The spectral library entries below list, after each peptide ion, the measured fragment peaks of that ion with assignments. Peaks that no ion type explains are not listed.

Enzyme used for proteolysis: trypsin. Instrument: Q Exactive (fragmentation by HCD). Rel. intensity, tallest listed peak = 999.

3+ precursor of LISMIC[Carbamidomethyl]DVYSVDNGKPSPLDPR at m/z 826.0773
(175.119,95) "y1+"
(186.123,16) "internal-GK"
(191.085,32) "internal-SM-CO"
(199.180,225) "a2+"
(201.123,18) "internal-IS"
(219.079,58) "internal-SM"
(227.175,99) "b2+"
(254.161,17) "y2-H2O+"
(255.144,34) "y2-NH3+"
(272.171,999) "y2+"
(274.121,17) "internal-IC[Carbamidomethyl]"
(276.064,43) "internal-C[Carbamidomethyl]D"
(296.196,74) "b3-H2O+"
(314.153,22) "internal-ISM-H2O"
(314.207,98) "b3+"
(326.170,19) "internal-PLD"
(332.163,54) "internal-ISM"
(375.132,60) "internal-C[Carbamidomethyl]DV"
(389.148,43) "internal-IC[Carbamidomethyl]D"
(417.252,14) "a4+"
(427.237,36) "b4-H2O+"
(445.247,33) "b4+"
(488.216,16) "internal-IC[Carbamidomethyl]DV"
(510.255,23) "internal-PSPLD"
(597.336,17) "y5+"
(781.419,129) "y7+"
(959.952,23) "y17++"
(960.451,30) "y17++ iso1"
(966.533,17) "y9+"
(1080.579,24) "y10+"
(1125.530,23) "y20++"
(1195.605,29) "y11+"
(1381.705,27) "y13+"
(1544.769,22) "y14+"
Posterior probability: 99%

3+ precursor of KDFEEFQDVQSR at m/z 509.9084
(120.081,999) "Imm-F"
(158.092,46) "y1-NH3+"
(175.119,104) "y1+"
(187.107,61) "internal-DV-CO"
(215.103,22) "internal-DV"
(216.098,28) "internal-QS"
(226.118,47) "b2-H2O+"
(228.134,36) "internal-VQ"
(235.108,30) "internal-DF-CO"
(244.093,39) "internal-QD"
(244.129,74) "b2+"
(245.123,25) "y2-NH3+"
(249.123,24) "internal-FE-CO"
(259.092,19) "internal-EE"
(259.107,18) "internal-FE-H2O"
(262.151,112) "y2+"
(263.102,21) "internal-DF"
(276.134,38) "internal-FQ"
(277.118,38) "internal-FE"
(357.680,51) "y6-H2O++"
(372.199,30) "y3-H2O+"
(373.184,78) "b3-H2O+"
(374.134,22) "internal-DFE-H2O"
(390.209,275) "y3+"
(391.196,37) "b3+"
(392.144,20) "internal-DFE"
(398.680,21) "b6++"
(406.159,23) "internal-FEE"
(489.278,231) "y4+"
(502.230,47) "b4-H2O+"
(520.240,62) "b4+"
(604.305,397) "y5+"
(621.288,20) "a5+"
(631.272,57) "b5-H2O+"
(649.282,190) "b5+"
(715.335,134) "y6-NH3+"
(732.363,97) "y6+"
(768.355,19) "a6+"
(778.342,21) "b6-H2O+"
(796.351,64) "b6+"
(1039.435,45) "b8+"
Posterior probability: 99%

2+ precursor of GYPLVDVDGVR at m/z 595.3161
(86.097,132) "Imm-L/I"
(136.076,322) "Imm-Y"
(158.092,31) "y1-NH3+"
(175.119,142) "y1+"
(183.149,999) "internal-PL-CO"
(185.165,36) "internal-LV-CO"
(193.097,537) "a2+"
(211.144,762) "internal-PL"
(213.159,18) "internal-LV"
(215.102,14) "internal-VD"
(221.092,85) "b2+"
(272.124,14) "internal-VDG"
(310.212,103) "internal-PLV"
(314.183,20) "y3-NH3+"
(318.145,88) "b3+"
(328.186,11) "internal-LVD"
(331.208,447) "y3+"
(403.234,13) "a4+"
(425.239,90) "internal-PLVD"
(429.210,19) "y4-NH3+"
(431.232,16) "b4+"
(446.236,79) "y4+"
(485.272,330) "y9++"
(524.308,14) "internal-PLVDV"
(545.304,260) "y5+"
(639.334,17) "internal-PLVDVD"
(643.305,12) "y6-NH3+"
(660.330,475) "y6+"
(759.398,825) "y7+"
(872.483,339) "y8+"
(969.535,252) "y9+"
Posterior probability: 99%

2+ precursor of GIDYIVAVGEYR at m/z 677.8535
(102.055,38) "Imm-E"
(136.075,573) "Imm-Y"
(143.118,698) "a2+"
(158.092,60) "y1-NH3+"
(171.112,447) "b2+"
(175.119,246) "y1+"
(185.164,41) "internal-IV-CO"
(201.123,69) "internal-ID-CO"
(213.159,41) "internal-IV"
(229.118,39) "internal-ID"
(249.159,127) "internal-YI-CO"
(251.102,276) "internal-DY-CO"
(270.180,27) "internal-VAV"
(277.154,83) "internal-YI"
(279.097,227) "internal-DY"
(284.196,47) "internal-IVA"
(286.139,715) "b3+"
(321.155,108) "y2-NH3+"
(338.181,377) "y2+"
(357.176,38) "internal-AVGE"
(392.180,131) "internal-IDY"
(421.207,208) "a4+"
(449.202,211) "b4+"
(467.224,54) "y3+"
(507.218,52) "y4-NH3+"
(524.245,357) "y4+"
(534.292,62) "a5+"
(562.286,62) "b5+"
(606.287,27) "y5-NH3+"
(623.313,255) "y5+"
(694.350,580) "y6+"
(793.418,999) "y7+"
(906.502,337) "y8+"
(1069.565,111) "y9+"
(1184.593,144) "y10+"
Posterior probability: 99%

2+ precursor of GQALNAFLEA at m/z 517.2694
(84.045,68) "Imm-E-H2O"
(86.097,999) "Imm-L/I"
(90.055,89) "y1+"
(101.071,11) "Imm-Q"
(102.055,102) "Imm-E"
(120.081,163) "Imm-F"
(169.060,37) "b2-NH3+"
(186.087,93) "b2+"
(201.087,188) "y2-H2O+"
(215.139,39) "internal-LE-CO"
(219.097,21) "y2+"
(219.112,16) "internal-AF"
(233.164,23) "internal-FL-CO"
(243.133,49) "internal-LE"
(257.124,51) "b3+"
(261.159,15) "internal-FL"
(299.171,24) "internal-ALN"
(333.155,24) "internal-NAF"
(370.207,26) "b4+"
(467.224,12) "b5-NH3+"
(538.260,16) "b6-NH3+"
(555.288,22) "b6+"
(702.353,13) "b7+"
Posterior probability: 99%